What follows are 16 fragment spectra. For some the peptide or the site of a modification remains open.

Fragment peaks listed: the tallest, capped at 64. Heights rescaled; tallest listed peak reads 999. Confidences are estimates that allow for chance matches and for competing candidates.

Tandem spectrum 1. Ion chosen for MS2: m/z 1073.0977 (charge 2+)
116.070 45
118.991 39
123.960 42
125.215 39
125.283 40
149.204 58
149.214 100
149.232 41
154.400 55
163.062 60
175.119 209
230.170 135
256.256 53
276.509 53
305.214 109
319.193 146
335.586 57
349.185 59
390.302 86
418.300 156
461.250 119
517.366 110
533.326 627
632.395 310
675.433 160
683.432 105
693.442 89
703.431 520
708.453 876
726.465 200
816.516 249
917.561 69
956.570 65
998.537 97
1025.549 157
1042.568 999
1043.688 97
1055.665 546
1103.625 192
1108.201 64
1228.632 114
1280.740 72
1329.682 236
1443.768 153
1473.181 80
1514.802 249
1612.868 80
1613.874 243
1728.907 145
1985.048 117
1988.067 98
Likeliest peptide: [+304.2071]-LDVAITGEPPPTATW[+3.9949]LR
Posterior probability: 85%
Chemical formula: C91[13C]7H158N22[15N]2O29
Cleavages seen: 8 of 16
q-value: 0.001
Observed mass: 2144.181 Da
Order not shown by the fragments: G7-E8, P9-L16
Peak assignments: {"175.119": "y1", "1042.568": "y9", "1228.632": "y11", "1329.682": "y12", "1612.868": "y15", "418.300": "b1", "533.326": "b2", "632.395": "b3", "703.431": "b4", "816.516": "b5", "917.561": "b6", "1103.625": "b8", "461.250": "y3-NH3", "1025.549": "y9-NH3", "956.570": "b7-H2O", "390.302": "a1", "675.433": "a4", "305.214": "tag ion"}

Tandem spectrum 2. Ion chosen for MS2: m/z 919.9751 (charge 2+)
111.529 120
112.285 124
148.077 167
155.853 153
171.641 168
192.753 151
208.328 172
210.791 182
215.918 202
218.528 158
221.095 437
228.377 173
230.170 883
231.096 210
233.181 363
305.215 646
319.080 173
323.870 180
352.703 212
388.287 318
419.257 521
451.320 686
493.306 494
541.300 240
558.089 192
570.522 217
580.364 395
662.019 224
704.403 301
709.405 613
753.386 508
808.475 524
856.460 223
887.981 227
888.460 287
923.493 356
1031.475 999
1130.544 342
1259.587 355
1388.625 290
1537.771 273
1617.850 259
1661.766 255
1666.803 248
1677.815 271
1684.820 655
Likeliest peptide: [+304.2071]-NGW[+3.9949]SYDVEEK[+304.2071]
Posterior probability: 85%
Chemical formula: C69[13C]14H125N15[15N]4O27
Cleavages seen: 7 of 9
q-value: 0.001
Observed mass: 1837.936 Da
Order not shown by the fragments: G2-S4
Peak assignments: {"451.320": "y1", "580.364": "y2", "709.405": "y3", "808.475": "y4", "923.493": "y5", "419.257": "b1", "753.386": "b4", "1031.475": "b6", "1130.544": "b7", "1259.587": "b8", "1388.625": "b9", "305.215": "tag ion"}

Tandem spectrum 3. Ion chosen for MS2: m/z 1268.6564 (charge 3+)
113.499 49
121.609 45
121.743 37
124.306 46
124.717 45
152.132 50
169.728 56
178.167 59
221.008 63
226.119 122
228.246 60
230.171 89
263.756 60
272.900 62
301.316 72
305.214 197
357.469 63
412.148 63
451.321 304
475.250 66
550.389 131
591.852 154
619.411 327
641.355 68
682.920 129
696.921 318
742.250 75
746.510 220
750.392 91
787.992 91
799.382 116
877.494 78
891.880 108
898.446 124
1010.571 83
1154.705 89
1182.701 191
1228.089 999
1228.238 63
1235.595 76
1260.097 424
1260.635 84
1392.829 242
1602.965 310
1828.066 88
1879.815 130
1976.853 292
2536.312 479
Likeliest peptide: [+304.2071]-EQSTK[+304.2071]PIPLPQPPPC[+45.9877]EGDNDEEEPAK[+304.2071]
Posterior probability: 90%
Observed mass: 3802.947 Da
Peak assignments: {"451.321": "y1", "619.411": "y3", "877.494": "y5", "1235.595": "y8", "891.880": "y13 2+", "1879.815": "y14", "1976.853": "y15", "750.392": "b4", "1182.701": "b5", "591.852": "b5 2+", "1392.829": "b7", "696.921": "b7 2+", "1602.965": "b9", "1828.066": "b11", "1154.705": "a5", "305.214": "tag ion"}

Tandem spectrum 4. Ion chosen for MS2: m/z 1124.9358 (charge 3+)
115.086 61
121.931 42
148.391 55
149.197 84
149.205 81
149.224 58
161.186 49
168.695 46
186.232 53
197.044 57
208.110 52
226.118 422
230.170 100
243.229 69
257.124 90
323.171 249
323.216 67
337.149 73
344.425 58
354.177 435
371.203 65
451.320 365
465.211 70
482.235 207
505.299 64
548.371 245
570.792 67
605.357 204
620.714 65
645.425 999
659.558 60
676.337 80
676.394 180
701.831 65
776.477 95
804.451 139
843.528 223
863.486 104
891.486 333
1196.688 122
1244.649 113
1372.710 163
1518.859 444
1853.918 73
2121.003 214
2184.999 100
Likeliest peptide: [+304.2071]-GSGVAQSPQQQPQQQPPQPQQPTPPK[+304.2071] with an M+1 precursor
Posterior probability: 90%
Chemical formula: C134[13C]14H237N39[15N]4O46
Cleavages seen: 12 of 25
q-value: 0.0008
Observed mass: 3371.786 Da (M+1 peak)
Order not shown by the fragments: G1-V4, P8-Q10, P12-Q15, P16-Q18, P19-Q21, P22-T23
Peak assignments: {"451.320": "y1", "548.371": "y2", "645.425": "y3", "323.216": "y3 2+", "843.528": "y5", "1196.688": "y8", "1518.859": "y11", "605.357": "b4", "676.394": "b5", "804.451": "b6", "891.486": "b7", "1244.649": "b10", "1372.710": "b11", "863.486": "a7", "226.118": "internal PQ", "257.124": "internal QQ", "323.171": "internal QPP", "354.177": "internal PQQ", "482.235": "internal PQQQ", "676.337": "internal PQQQPP"}

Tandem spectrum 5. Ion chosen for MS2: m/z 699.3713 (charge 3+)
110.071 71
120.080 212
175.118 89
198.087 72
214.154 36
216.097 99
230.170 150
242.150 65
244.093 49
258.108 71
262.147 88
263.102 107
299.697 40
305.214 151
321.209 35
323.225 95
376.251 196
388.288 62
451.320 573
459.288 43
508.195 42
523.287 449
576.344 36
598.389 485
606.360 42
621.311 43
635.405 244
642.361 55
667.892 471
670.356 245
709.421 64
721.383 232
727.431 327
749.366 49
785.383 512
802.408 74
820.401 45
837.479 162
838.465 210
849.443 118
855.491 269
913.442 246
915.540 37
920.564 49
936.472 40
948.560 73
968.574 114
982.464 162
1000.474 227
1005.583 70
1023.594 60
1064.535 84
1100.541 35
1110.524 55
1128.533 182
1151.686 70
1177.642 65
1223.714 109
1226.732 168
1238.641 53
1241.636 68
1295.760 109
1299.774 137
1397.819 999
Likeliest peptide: [+304.2071]-AM[+15.9949]FDQSQIQEFK[+304.2071]
Posterior probability: 99%
Chemical formula: C81[13C]14H148N18[15N]4O28S
Cleavages seen: 11 of 11
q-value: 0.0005
Observed mass: 2095.092 Da
Cleavage: one end was not made by the enzyme
Order not shown by the fragments: none
Peak assignments: {"451.320": "y1", "598.389": "y2", "299.697": "y2 2+", "727.431": "y3", "855.491": "y4", "968.574": "y5", "376.251": "b1", "523.287": "b2", "670.356": "b3", "785.383": "b4", "913.442": "b5", "1000.474": "b6", "1128.533": "b7", "709.421": "y3-H2O", "837.479": "y4-H2O", "838.465": "y4-NH3", "459.288": "b2-CH4SO", "606.360": "b3-CH4SO", "721.383": "b4-CH4SO", "849.443": "b5-CH4SO", "936.472": "b6-CH4SO", "982.464": "b6-H2O", "1064.535": "b7-CH4SO", "1110.524": "b7-H2O", "642.361": "a3", "1100.541": "a7", "198.087": "internal QS-H2O", "214.154": "internal QI-CO", "216.097": "internal QS", "242.150": "internal QI", "244.093": "internal DQ", "258.108": "internal QE", "263.102": "internal FD", "120.080": "Imm-F", "305.214": "tag ion"}

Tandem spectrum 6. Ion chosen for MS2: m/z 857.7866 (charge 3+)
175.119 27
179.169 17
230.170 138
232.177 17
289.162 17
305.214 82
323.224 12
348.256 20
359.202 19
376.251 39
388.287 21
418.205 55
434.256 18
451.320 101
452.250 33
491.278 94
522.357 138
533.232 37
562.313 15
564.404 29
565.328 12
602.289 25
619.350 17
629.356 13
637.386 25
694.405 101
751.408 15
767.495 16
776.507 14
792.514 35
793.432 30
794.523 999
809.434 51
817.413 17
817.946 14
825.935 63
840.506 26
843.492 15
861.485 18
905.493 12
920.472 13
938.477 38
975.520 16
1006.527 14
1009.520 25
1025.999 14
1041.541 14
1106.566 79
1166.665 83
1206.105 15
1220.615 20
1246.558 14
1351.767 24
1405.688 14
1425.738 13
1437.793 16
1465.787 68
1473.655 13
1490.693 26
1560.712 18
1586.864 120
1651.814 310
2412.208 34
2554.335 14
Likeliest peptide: [+304.2071]-ADAGK[+304.2071]DANNPAEN[+0.9840]GDAK[+304.2071]
Posterior probability: 99%
Chemical formula: C89[13C]21H178N24[15N]6O39
Cleavages seen: 14 of 16
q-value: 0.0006
Observed mass: 2570.338 Da
Order not shown by the fragments: G4-D6
Peak assignments: {"451.320": "y1", "522.357": "y2", "637.386": "y3", "694.405": "y4", "809.434": "y5", "938.477": "y6", "1009.520": "y7", "1106.566": "y8", "1220.615": "y9", "1405.688": "y11", "376.251": "b1", "491.278": "b2", "562.313": "b3", "1166.665": "b6", "619.350": "b7 2+", "1465.787": "b9", "920.472": "y6-H2O", "602.289": "y9-NH3 2+", "348.256": "a1", "1437.793": "a9", "305.214": "tag ion"}

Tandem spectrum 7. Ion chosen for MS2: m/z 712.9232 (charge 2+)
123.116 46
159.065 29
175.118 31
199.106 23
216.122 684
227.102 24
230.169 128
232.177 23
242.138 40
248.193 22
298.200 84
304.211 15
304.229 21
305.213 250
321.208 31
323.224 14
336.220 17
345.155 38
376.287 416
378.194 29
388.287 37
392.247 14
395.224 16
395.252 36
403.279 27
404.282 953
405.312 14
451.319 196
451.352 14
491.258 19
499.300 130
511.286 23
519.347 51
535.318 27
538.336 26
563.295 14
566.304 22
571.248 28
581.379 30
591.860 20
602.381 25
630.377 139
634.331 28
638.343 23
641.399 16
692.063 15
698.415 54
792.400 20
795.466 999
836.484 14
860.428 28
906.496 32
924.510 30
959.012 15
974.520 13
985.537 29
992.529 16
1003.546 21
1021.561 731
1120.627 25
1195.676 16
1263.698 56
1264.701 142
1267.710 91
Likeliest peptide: [+304.2071]-VPEPGW[+3.9949]K[+304.2071]
Posterior probability: 90%
Chemical formula: C54[13C]14H107N11[15N]4O17
Cleavages seen: 6 of 6
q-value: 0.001
Observed mass: 1423.832 Da
Order not shown by the fragments: none
Peak assignments: {"451.319": "y1", "641.399": "y2", "698.415": "y3", "795.466": "y4", "924.510": "y5", "1021.561": "y6", "511.286": "y6 2+", "404.282": "b1", "630.377": "b3", "974.520": "b6", "906.496": "y5-H2O", "1003.546": "y6-H2O", "376.287": "a1", "602.381": "a3", "199.106": "internal PE-CO", "227.102": "internal PE", "345.155": "internal PGW[+3.9949]", "571.248": "internal PEPGW[+3.9949]", "305.213": "tag ion"}

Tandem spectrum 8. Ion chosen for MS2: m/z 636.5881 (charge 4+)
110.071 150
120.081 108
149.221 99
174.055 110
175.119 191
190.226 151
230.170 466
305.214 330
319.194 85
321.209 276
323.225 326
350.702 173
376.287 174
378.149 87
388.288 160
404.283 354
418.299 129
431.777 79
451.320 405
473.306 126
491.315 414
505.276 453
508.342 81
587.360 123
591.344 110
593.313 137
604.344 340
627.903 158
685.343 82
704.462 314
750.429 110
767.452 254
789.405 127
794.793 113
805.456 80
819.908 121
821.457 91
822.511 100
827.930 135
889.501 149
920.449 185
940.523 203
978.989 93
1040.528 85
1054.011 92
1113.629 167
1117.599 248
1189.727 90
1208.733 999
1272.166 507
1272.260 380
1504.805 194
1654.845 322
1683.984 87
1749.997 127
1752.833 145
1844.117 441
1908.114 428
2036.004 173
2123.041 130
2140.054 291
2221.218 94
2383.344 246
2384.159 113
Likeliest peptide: [+304.2071]-VSPVSDGREQQW[+31.9898]APLERPR
Posterior probability: 35%
Observed mass: 2542.323 Da
Peak assignments: {"175.119": "y1", "767.452": "y6", "1654.845": "y13", "827.930": "y13 2+", "2140.054": "y18", "404.283": "b1", "491.315": "b2", "889.501": "b6", "750.429": "y6-NH3", "821.457": "y7-NH3", "1752.833": "y14-NH3", "920.449": "y15-NH3 2+", "2036.004": "y17-NH3", "2123.041": "y18-NH3", "473.306": "b2-H2O", "376.287": "a1", "1272.166": "prec 2+", "305.214": "tag ion"}

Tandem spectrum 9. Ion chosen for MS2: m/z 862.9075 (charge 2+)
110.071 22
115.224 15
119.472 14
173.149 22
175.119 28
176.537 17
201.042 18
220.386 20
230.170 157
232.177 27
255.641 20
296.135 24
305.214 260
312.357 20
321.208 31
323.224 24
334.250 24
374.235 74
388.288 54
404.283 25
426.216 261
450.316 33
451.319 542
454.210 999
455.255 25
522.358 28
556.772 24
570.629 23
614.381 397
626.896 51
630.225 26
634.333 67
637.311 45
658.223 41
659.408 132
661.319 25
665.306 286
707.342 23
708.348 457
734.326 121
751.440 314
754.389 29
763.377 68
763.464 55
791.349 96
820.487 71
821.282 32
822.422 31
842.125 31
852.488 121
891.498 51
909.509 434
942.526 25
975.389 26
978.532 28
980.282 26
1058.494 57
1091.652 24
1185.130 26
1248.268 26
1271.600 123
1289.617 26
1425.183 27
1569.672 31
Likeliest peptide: [+304.2071]-C[+45.9877]PNC[+45.9877]GTHYK[+304.2071] with an M+2 precursor
Posterior probability: 55%
Observed mass: 1723.800 Da (M+2 peak)
Peak assignments: {"451.319": "y1", "614.381": "y2", "751.440": "y3", "852.488": "y4", "909.509": "y5", "455.255": "y5 2+", "454.210": "b1", "665.306": "b3", "891.498": "y5-H2O", "426.216": "a1", "637.311": "a3", "296.135": "internal GTH", "110.071": "Imm-H", "305.214": "tag ion"}

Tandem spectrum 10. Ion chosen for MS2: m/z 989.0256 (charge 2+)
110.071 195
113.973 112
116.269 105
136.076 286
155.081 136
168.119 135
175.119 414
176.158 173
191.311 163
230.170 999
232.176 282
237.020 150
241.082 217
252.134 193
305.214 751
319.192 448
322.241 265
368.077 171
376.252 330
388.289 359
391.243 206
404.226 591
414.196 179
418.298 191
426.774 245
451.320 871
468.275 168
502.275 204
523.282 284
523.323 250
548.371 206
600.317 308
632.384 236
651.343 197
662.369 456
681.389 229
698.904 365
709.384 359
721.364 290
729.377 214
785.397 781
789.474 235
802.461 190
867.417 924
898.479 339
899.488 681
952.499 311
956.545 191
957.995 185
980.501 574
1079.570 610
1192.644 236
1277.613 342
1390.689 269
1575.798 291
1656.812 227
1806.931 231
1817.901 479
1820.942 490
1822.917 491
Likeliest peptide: [+304.2071]-W[+31.9898]QSEIVIGQC[+45.9877]K[+304.2071]
Posterior probability: 40%
Observed mass: 1976.037 Da
Peak assignments: {"451.320": "y1", "600.317": "y2", "785.397": "y4", "898.479": "y5", "523.282": "b1", "651.343": "b2", "867.417": "b4", "980.501": "b5", "1079.570": "b6", "1192.644": "b7", "305.214": "tag ion"}

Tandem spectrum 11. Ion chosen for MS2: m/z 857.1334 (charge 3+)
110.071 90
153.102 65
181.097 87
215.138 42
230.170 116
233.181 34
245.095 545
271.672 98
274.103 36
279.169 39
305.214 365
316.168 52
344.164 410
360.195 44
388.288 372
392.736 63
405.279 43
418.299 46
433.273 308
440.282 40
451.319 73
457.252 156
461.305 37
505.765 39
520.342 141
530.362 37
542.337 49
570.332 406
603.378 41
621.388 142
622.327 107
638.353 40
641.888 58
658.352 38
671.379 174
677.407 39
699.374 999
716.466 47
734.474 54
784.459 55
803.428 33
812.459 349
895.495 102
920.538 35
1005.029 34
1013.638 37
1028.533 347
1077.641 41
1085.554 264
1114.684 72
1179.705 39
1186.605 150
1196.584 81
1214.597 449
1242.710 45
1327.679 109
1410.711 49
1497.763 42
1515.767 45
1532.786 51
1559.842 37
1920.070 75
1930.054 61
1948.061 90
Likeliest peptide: [+304.2071]-QHEITDGEITSK[+304.2071]PM[+15.9949]VLF
Posterior probability: 80%
Competing matches: [+304.2071]-QHEITDGEITSK[+304.2071]P[+15.9949]MVLF (confidence 15%)
Observed mass: 2568.378 Da
Peak assignments, assuming the first: {"279.169": "y2", "622.327": "y5", "1242.710": "y8", "433.273": "b1", "570.332": "b2", "699.374": "b3", "812.459": "b4", "457.252": "b5 2+", "1028.533": "b6", "1085.554": "b7", "1214.597": "b8", "1327.679": "b9", "1515.767": "b11", "1948.061": "b12", "895.495": "b5-H2O", "505.765": "b6-H2O 2+", "1196.584": "b8-H2O", "1410.711": "b10-H2O", "1497.763": "b11-H2O", "1930.054": "b12-H2O", "405.279": "a1", "542.337": "a2", "671.379": "a3", "784.459": "a4", "1186.605": "a8", "1920.070": "a12", "215.138": "internal IT", "245.095": "internal PM[+15.9949]", "274.103": "internal TDG", "344.164": "internal PM[+15.9949]V", "360.195": "internal M[+15.9949]VL", "520.342": "internal SK[+304.2071]", "530.362": "internal K[+304.2071]P", "603.378": "internal TSK[+304.2071]-H2O", "621.388": "internal TSK[+304.2071]", "734.474": "internal ITSK[+304.2071]", "110.071": "Imm-H", "305.214": "tag ion"}

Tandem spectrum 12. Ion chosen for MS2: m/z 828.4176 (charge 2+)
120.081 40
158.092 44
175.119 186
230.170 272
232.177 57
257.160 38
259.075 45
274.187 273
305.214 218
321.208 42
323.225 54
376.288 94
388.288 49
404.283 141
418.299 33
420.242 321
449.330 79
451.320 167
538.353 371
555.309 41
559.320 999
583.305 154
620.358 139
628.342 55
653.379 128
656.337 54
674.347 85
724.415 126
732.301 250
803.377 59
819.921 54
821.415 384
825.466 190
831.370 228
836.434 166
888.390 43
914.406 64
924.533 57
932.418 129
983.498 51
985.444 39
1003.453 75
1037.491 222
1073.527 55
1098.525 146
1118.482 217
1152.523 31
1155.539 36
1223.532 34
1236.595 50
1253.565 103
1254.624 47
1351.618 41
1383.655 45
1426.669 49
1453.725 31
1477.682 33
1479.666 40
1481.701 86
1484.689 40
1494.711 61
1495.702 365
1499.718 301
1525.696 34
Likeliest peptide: [+304.2071]-DYC[+45.9877]VTAN[+0.9840]SK[+304.2071]
Posterior probability: 90%
Observed mass: 1654.821 Da
Peak assignments: {"451.320": "y1", "538.353": "y2", "653.379": "y3", "724.415": "y4", "825.466": "y5", "924.533": "y6", "1073.527": "y7", "1236.595": "y8", "420.242": "b1", "583.305": "b2", "732.301": "b3", "831.370": "b4", "932.418": "b5", "1003.453": "b6", "1118.482": "b7", "914.406": "b5-H2O", "985.444": "b6-H2O", "555.309": "a2", "803.377": "a4", "305.214": "tag ion"}

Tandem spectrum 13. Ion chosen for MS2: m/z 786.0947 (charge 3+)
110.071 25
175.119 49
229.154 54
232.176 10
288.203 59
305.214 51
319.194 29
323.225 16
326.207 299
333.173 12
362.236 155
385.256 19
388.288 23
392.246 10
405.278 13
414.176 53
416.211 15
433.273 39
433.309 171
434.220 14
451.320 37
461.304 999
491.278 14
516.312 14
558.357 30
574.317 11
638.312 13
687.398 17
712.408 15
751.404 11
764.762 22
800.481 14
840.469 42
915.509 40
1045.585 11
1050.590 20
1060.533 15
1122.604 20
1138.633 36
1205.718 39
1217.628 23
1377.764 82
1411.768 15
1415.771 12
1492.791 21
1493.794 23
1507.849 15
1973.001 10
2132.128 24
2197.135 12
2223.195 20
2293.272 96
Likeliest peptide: [+304.2071]-GEM[+15.9949]LLN[+0.9840]GDK[+304.2071]QEVEIR
Posterior probability: 90%
Chemical formula: C88[13C]14H172N22[15N]4O34S
Cleavages seen: 10 of 14
Observed mass: 2355.262 Da
Order not shown by the fragments: G7-D8, K9-E11, V12-E13
Peak assignments: {"175.119": "y1", "288.203": "y2", "516.312": "y4", "1205.718": "y7", "1377.764": "y9", "1492.791": "y10", "362.236": "b1", "491.278": "b2", "638.312": "b3", "751.404": "b4", "574.317": "b3-CH4SO", "687.398": "b4-CH4SO", "800.481": "b5-CH4SO", "915.509": "b6-CH4SO", "764.762": "prec-CH4SO 3+", "305.214": "tag ion", "1493.794": "y10 13C"}

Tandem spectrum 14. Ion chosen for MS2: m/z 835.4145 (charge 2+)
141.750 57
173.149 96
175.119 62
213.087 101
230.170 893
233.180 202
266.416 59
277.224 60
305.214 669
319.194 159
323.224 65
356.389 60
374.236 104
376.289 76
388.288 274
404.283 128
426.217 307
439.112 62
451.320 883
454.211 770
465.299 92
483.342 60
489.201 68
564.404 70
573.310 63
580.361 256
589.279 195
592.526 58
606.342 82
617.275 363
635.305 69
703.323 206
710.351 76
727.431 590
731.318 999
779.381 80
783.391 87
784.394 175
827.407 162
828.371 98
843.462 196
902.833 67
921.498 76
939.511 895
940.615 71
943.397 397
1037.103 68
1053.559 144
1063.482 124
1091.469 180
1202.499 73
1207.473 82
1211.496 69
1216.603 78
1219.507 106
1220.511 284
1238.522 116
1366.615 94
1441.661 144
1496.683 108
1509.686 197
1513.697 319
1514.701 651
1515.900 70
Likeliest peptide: [+304.2071]-C[+45.9877]YNPDFEK[+304.2071]
Posterior probability: 90%
Observed mass: 1668.814 Da
Peak assignments: {"451.320": "y1", "580.361": "y2", "727.431": "y3", "939.511": "y5", "1053.559": "y6", "454.211": "b1", "617.275": "b2", "731.318": "b3", "828.371": "b4", "943.397": "b5", "1219.507": "b7", "921.498": "y5-H2O", "426.217": "a1", "589.279": "a2", "703.323": "a3", "213.087": "internal PD", "489.201": "internal PDFE", "305.214": "tag ion"}

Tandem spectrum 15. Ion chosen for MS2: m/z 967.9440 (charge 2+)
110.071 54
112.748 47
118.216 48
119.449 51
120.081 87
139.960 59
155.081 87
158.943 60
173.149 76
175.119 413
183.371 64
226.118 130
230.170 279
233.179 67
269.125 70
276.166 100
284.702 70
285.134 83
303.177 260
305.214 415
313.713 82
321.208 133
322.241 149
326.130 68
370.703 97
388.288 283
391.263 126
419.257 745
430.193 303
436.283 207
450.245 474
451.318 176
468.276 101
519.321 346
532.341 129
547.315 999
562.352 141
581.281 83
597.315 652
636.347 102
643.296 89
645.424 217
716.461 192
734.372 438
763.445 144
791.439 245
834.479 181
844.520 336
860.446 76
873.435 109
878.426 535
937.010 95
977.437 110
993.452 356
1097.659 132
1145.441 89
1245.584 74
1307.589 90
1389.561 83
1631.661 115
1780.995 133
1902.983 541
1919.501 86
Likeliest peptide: [+304.2071]-NQPFC[+45.9877]DGSHFFQR with an M+2 precursor
Posterior probability: 90%
Observed mass: 1933.873 Da (M+2 peak)
Peak assignments: {"175.119": "y1", "303.177": "y2", "450.245": "y3", "597.315": "y4", "734.372": "y5", "878.426": "y7", "993.452": "y8", "419.257": "b1", "547.315": "b2", "791.439": "b4", "391.263": "a1", "519.321": "a2", "763.445": "a4", "226.118": "internal QP", "285.134": "internal HF", "110.071": "Imm-H", "120.081": "Imm-F", "305.214": "tag ion"}

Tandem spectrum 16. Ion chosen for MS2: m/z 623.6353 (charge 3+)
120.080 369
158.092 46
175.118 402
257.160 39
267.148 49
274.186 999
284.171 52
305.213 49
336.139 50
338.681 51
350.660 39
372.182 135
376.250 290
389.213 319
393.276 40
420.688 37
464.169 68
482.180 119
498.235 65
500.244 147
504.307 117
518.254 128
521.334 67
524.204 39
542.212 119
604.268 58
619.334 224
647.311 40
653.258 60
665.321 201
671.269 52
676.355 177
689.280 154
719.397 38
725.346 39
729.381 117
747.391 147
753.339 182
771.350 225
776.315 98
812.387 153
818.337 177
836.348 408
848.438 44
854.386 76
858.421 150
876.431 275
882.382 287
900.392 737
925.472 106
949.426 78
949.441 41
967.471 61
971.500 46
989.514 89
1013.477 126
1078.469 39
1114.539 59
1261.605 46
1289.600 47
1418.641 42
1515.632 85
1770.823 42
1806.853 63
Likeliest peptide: [+304.2071]-AQDTAELFFEDVR plus an aluminium ion in place of three protons (+23.958 Da), site not determined
Posterior probability: 90%
Observed mass: 1867.884 Da
Peak assignments: {"175.118": "y1", "274.186": "y2", "389.213": "y3", "542.212": "y4", "689.280": "y5", "836.348": "y6", "1078.469": "y8", "376.250": "b1", "504.307": "b2", "619.334": "b3", "158.092": "y1-NH3", "257.160": "y2-NH3", "372.182": "y3-NH3", "524.204": "y4-H2O", "671.269": "y5-H2O", "336.139": "y5-H2O 2+", "818.337": "y6-H2O", "120.080": "Imm-F", "305.213": "tag ion"}

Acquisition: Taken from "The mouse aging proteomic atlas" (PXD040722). The analysed material came from Mus musculus. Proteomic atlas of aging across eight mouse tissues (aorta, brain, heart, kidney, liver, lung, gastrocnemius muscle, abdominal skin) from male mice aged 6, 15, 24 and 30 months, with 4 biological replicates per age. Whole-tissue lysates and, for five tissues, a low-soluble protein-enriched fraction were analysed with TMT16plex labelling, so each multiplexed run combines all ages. The proteins had been digested by trypsin. The measurements were made on Orbitrap Fusion Lumos.